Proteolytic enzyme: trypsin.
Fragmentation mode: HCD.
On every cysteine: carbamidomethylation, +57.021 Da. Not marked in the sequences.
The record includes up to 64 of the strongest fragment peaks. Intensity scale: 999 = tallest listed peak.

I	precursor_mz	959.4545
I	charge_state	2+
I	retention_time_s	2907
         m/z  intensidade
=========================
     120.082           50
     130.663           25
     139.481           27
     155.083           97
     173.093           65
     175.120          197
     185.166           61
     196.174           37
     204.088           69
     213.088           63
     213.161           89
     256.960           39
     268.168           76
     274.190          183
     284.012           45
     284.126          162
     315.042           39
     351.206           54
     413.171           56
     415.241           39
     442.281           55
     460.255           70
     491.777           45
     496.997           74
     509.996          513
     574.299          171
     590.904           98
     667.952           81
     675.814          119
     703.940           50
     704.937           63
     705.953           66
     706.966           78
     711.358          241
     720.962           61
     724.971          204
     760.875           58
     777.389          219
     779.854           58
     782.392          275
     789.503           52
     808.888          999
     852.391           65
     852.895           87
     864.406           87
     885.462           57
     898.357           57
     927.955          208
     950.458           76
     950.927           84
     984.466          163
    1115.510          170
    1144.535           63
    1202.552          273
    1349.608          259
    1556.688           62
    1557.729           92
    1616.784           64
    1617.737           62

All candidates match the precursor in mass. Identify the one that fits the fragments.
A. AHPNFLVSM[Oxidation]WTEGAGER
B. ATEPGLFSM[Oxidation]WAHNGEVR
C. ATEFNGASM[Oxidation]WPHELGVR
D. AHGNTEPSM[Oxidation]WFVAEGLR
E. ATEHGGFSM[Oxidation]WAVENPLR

B: ATEPGLFSM[Oxidation]WAHNGEVR.

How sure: 85%
Close rivals: ATEPGLFSMW[Oxidation]AHNGEVR (confidence 10%)
Peak annotations for the leading candidate:
  808.888 y14(2+)
  782.392 y7
  1202.552 y10
  1349.608 y11
  711.358 y6
  175.120 y1
  274.190 y2
  574.299 y5
  1115.510 y9
  284.126 b3-18
  155.083 b2-18
  864.406 y15-18(2+)
  950.927 parent-17(2+)
  950.458 parent-18(2+)
  268.168 PGL internal
  460.255 y4
  173.093 b2
  1616.784 y14
  120.082 immonium F